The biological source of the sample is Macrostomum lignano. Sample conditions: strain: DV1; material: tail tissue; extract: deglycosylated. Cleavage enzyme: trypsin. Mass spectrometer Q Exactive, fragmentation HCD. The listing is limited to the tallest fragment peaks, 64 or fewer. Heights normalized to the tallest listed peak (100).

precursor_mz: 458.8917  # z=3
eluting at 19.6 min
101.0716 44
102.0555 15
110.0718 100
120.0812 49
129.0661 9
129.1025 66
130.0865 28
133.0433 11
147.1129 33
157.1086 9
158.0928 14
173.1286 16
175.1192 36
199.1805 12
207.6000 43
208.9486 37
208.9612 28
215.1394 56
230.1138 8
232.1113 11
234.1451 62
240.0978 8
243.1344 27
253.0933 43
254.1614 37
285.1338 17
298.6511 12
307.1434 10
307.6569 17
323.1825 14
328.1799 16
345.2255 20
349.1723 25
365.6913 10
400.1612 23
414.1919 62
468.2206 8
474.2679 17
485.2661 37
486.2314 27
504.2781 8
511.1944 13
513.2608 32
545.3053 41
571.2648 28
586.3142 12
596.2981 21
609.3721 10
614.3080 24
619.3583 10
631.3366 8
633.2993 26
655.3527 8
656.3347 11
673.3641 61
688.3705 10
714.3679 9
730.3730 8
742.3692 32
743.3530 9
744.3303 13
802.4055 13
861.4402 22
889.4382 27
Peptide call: RPC[Carbamidomethyl]VTQFHDSK, 0.99
Formula: C58H91N19O18S
Calculated mass: 1373.6510 Da
Bond coverage: 9 of 10
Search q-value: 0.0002
Precursor neutral mass: 1373.653 Da
Order not shown by the fragments: R1-P2
Interpreted peaks: 147.11 y1 | 234.15 y2 | 349.17 y3 | 486.23 y4 | 633.30 y5 | 254.16 b2 | 414.19 b3 | 207.60 b3++ | 513.26 b4 | 614.31 b5 | 307.66 b5++ | 742.37 b6 | 889.44 b7 | 571.26 b9++ | 129.10 y1-H2O | 130.09 y1-NH3 | 468.22 y4-H2O | 743.35 y6-H2O | 744.33 y6-NH3 | 596.30 b5-H2O | 298.65 b5-H2O++ | 485.27 a4 | 586.31 a5 | 714.37 a6 | 861.44 a7 | 230.11 int. TQ | 253.09 int. HD | 285.13 int. FH | 400.16 int. FHD | 101.07 Q immonium | 110.07 H immonium | 120.08 F immonium | 133.04 C(cam) immonium